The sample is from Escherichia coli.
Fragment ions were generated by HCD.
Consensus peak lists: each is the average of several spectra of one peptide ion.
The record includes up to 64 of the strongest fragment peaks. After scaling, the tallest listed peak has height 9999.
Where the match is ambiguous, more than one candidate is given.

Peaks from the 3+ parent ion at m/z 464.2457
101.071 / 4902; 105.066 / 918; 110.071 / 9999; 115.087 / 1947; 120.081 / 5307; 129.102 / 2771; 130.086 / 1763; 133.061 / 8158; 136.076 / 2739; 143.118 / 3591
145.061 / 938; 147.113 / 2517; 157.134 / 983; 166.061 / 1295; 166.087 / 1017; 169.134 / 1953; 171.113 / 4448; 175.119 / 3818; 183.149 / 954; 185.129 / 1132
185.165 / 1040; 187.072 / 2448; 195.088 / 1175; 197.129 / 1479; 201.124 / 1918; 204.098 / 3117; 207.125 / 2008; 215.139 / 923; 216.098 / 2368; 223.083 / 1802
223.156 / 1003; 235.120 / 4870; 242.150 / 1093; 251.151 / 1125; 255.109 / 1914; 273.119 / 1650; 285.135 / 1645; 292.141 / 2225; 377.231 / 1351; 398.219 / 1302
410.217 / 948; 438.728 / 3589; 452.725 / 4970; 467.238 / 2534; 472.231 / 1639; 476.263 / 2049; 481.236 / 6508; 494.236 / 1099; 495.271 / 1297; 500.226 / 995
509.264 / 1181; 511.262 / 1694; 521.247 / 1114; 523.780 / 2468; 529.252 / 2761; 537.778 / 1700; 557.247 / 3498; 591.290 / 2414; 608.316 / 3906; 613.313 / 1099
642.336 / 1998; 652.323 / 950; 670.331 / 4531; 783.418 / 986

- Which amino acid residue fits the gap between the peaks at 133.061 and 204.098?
  Here the gap is 71.037, a match for alanine (A) with its residue mass of 71.037.

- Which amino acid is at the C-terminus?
  N = asparagine.

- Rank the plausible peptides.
  LGSQFHIPHGLAN
Assignment confidence: 99%

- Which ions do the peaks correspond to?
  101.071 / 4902 Imm-Q; 105.066 / 918 unassigned; 110.071 / 9999 Imm-H; 115.087 / 1947 unassigned; 120.081 / 5307 Imm-F; 129.102 / 2771 unassigned; 130.086 / 1763 unassigned; 133.061 / 8158 y1; 136.076 / 2739 unassigned; 143.118 / 3591 a2
145.061 / 938 unassigned; 147.113 / 2517 unassigned; 157.134 / 983 unassigned; 166.061 / 1295 unassigned; 166.087 / 1017 unassigned; 169.134 / 1953 unassigned; 171.113 / 4448 b2; 175.119 / 3818 unassigned; 183.149 / 954 unassigned; 185.129 / 1132 unassigned
185.165 / 1040 unassigned; 187.072 / 2448 y2-NH3; 195.088 / 1175 unassigned; 197.129 / 1479 unassigned; 201.124 / 1918 unassigned; 204.098 / 3117 y2; 207.125 / 2008 unassigned; 215.139 / 923 unassigned; 216.098 / 2368 unassigned; 223.083 / 1802 unassigned
223.156 / 1003 unassigned; 235.120 / 4870 unassigned; 242.150 / 1093 internal GLA; 251.151 / 1125 unassigned; 255.109 / 1914 internal GSQ-H2O; 273.119 / 1650 internal GSQ; 285.135 / 1645 unassigned; 292.141 / 2225 internal PHG; 377.231 / 1351 unassigned; 398.219 / 1302 internal FHI
410.217 / 948 unassigned; 438.728 / 3589 unassigned; 452.725 / 4970 unassigned; 467.238 / 2534 unassigned; 472.231 / 1639 unassigned; 476.263 / 2049 internal PHGLA; 481.236 / 6508 unassigned; 494.236 / 1099 y5-NH3; 495.271 / 1297 internal FHIP; 500.226 / 995 internal SQFH
509.264 / 1181 b9 2+; 511.262 / 1694 y5; 521.247 / 1114 unassigned; 523.780 / 2468 unassigned; 529.252 / 2761 unassigned; 537.778 / 1700 b10 2+; 557.247 / 3498 unassigned; 591.290 / 2414 y6-NH3; 608.316 / 3906 y6; 613.313 / 1099 unassigned
642.336 / 1998 a6; 652.323 / 950 b6-H2O; 670.331 / 4531 b6; 783.418 / 986 b7

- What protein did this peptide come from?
  Bifunctional aldehyde-alcohol dehydrogenase AdhE (adhE, P0A9Q7), residues 729 to 741.